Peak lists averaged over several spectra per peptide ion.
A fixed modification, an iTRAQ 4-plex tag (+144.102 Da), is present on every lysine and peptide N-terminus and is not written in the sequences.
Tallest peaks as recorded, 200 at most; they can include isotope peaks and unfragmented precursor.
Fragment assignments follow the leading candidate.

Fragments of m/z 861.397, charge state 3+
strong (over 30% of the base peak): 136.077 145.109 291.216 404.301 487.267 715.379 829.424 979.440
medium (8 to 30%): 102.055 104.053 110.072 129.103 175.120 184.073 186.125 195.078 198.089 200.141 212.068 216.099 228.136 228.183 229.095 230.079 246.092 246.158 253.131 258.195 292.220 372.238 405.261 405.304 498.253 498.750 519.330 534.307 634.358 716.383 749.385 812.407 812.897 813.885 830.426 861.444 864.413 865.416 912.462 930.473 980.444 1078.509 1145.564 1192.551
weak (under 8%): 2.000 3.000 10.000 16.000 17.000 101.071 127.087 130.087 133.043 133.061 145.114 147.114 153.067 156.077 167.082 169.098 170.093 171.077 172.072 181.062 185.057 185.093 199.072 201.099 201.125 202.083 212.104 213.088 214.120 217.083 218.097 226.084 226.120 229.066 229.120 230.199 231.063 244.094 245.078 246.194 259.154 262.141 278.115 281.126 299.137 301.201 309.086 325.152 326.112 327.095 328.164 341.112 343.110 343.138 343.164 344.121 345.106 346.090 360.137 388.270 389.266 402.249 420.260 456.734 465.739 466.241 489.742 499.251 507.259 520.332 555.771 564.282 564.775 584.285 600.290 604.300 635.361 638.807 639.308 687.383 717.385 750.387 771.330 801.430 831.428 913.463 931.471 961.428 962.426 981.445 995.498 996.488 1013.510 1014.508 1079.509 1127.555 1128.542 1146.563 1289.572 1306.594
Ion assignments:
* 291.216 = y1
* 404.301 = y2
* 519.330 = y3
* 634.358 = y4
* 749.385 = y5
* 864.413 = y6
* 979.440 = y7
* 1078.509 = y8
* 1192.551 = y9
* 1306.594 = y10
* 258.195 = b1
* 372.238 = b2
* 487.267 = b3
* 715.379 = b5
* 829.424 = b6
* 930.473 = b7
* 1145.564 = b9
* 961.428 = y7-H2O
* 1289.572 = y10-NH3
* 584.285 = b4-H2O
* 912.462 = b7-H2O
* 1013.510 = b8-H2O
* 1127.555 = b9-H2O
* 1128.542 = b9-NH3
* 230.199 = a1
* 687.383 = a5
* 801.430 = a6
* 186.125 = int NV-CO
* 198.089 = int NT-H2O
* 200.141 = int IN-CO
* 201.099 = int NN-CO
* 201.125 = int DI-CO
* 202.083 = int ND-CO
* 214.120 = int NV
* 216.099 = int NT
* 218.097 = int NM-CO
* 228.136 = int IN
* 229.095 = int NN
* 229.120 = int DI
* 230.079 = int ND
* 231.063 = int DD
* 246.092 = int NM
* 328.164 = int NNV
* 343.164 = int DIN
* 345.106 = int NDD
* 346.090 = int DDD
* 360.137 = int NMN
* 104.053 = imm(M)
* 145.109 = cleaved tag
* 292.220 = y1 13C
* 405.304 = y2 13C
* 520.332 = y3 13C
* 635.361 = y4 13C
* 716.383 = b5 13C
* 717.385 = b5 13C2
* 750.387 = y5 13C
* 830.426 = b6 13C
* 831.428 = b6 13C2
* 865.416 = y6 13C
* 913.463 = b7-H2O 13C
* 931.471 = b7 13C
* 962.426 = y7-H2O 13C
* 980.444 = y7 13C
* 981.445 = y7 13C2
* 1014.508 = b8-H2O 13C
* 1079.509 = y8 13C
* 1146.563 = b9 13C
Peptide: LNDDINTTNMNNVDDDDDLK
Probability correct: 0.99
Mods: only the fixed ones

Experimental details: The sample analysed here came from Plasmodium falciparum. Fragmentation mode: HCD.